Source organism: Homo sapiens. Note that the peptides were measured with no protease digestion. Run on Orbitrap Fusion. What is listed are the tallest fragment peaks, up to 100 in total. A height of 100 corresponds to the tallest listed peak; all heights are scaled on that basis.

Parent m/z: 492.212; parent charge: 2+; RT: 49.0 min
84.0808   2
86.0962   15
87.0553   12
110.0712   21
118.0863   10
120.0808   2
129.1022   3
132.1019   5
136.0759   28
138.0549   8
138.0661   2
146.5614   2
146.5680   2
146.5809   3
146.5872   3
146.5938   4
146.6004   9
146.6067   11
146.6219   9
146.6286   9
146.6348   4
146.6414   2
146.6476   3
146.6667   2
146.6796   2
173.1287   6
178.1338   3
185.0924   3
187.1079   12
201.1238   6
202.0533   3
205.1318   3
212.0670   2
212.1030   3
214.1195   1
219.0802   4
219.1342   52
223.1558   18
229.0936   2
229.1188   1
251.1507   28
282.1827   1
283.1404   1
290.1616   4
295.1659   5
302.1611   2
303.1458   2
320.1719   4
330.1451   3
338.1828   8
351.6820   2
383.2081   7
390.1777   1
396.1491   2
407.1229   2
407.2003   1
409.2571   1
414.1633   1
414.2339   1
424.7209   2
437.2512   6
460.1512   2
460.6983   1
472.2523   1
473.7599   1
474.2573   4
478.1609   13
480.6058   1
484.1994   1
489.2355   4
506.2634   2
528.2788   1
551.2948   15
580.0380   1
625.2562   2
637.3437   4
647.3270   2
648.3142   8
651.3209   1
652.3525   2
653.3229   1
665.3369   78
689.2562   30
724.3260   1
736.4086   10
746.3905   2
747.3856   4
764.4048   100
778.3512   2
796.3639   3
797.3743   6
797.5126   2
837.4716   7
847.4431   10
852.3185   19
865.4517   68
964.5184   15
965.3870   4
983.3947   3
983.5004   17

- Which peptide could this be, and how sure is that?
  AM[Oxidation]SGDPNYL (confidence 95%)

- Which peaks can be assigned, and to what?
  132.1019 y1
295.1659 y2
506.2634 y4
219.0802 b2
478.1609 b5
689.2562 b7
852.3185 b8
489.2355 y4-NH3
414.1633 b5-CH4SO
460.1512 b5-H2O
625.2562 b7-CH4SO
86.0962 Imm-L/I
87.0553 Imm-N
136.0759 Imm-Y

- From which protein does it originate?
  Serine/threonine-protein phosphatase 2A 65 kDa regulatory subunit A alpha isoform (PPP2R1A, P30153), residues 488 to 496.

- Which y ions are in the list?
  y1, y2 and y4.

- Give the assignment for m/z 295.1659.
  m/z 295.1659 is y2: the last 2 residues (YL), charge 1+.

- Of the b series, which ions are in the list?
  b2, b5, b7 and b8.